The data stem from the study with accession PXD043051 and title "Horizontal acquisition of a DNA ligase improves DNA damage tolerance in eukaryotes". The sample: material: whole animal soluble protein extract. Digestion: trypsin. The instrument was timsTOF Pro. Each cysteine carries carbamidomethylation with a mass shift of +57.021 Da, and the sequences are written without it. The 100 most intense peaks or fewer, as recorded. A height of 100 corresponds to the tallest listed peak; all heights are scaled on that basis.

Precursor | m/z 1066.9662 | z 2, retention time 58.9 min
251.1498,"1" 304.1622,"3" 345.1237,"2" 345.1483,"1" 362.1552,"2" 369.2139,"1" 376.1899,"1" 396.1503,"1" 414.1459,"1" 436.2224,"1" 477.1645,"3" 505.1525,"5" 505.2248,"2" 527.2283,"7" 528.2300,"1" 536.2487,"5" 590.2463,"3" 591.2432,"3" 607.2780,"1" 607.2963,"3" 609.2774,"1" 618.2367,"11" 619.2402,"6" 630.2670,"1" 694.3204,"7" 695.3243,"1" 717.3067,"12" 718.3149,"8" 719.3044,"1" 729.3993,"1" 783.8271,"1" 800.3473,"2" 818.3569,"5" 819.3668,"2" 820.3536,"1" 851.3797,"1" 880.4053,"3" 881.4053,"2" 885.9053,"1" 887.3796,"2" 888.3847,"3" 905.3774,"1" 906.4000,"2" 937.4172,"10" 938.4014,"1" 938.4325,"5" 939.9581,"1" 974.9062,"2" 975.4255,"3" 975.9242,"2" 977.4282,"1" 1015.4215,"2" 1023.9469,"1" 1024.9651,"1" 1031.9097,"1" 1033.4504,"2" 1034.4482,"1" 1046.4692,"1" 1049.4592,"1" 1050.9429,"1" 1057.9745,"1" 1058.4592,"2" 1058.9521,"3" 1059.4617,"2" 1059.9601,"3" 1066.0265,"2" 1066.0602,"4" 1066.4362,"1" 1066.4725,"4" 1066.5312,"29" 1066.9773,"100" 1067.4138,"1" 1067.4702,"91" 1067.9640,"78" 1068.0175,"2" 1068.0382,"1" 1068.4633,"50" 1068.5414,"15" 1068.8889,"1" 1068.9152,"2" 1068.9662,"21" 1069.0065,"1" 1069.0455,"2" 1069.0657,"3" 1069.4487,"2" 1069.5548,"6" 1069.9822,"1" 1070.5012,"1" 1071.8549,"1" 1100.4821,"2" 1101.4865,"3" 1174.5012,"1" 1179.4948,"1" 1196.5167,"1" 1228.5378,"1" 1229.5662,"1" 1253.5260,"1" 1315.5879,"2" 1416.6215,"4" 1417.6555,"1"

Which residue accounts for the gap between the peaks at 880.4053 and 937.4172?
Spacing 57.0119 -> glycine (G), residue mass 57.0215.

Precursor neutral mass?
Neutral mass: 2131.918 Da; formula: (m/z − 1.00728) × 2.

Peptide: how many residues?
It has 18 residues.

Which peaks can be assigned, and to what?
* 304.16 = y2 +ER
* 536.25 = y4 +TM
* 607.28 = y5 +A
* 694.32 = y6 +S
* 880.41 = y7 +W
* 937.42 = y8 +G
* 1100.48 = y9 +Y
* 1228.54 = y10 +Q
* 1315.59 = y11 +S
* 1416.62 = y12 +T
* 974.91 = y16++
* 345.12 = b3 +SPC
* 505.15 = b4 +C
* 618.24 = b5 +I
* 717.31 = b6 +V
* 818.36 = b7 +T
* 905.38 = b8 +S
* 1033.45 = b9 +Q
* 1196.52 = b10 +Y
* 1253.53 = b11 +G
* 885.91 = y15-H2O++
* 800.35 = b7-H2O
* 887.38 = b8-H2O
* 1015.42 = b9-H2O
* 1179.49 = b10-NH3
* 590.25 = a5
* 1057.97 = prec-H2O++
* 1058.46 = prec-NH3++
* 619.24 = b5 isotope
* 695.32 = y6 isotope
* 718.31 = b6 isotope
* 819.37 = b7 isotope
* 881.41 = y7 isotope
* 1034.45 = b9 isotope
* 1058.95 = prec-NH3++ isotope
* 1059.46 = prec-NH3++ 2nd isotope
* 1059.96 = prec-NH3++ 3rd isotope

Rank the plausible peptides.
SPCCIVTSQYGWSATMER
Probability correct: 0.98

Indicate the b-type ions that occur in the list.
b3, b4, b5, b6, b7, b8, b9, b10 and b11.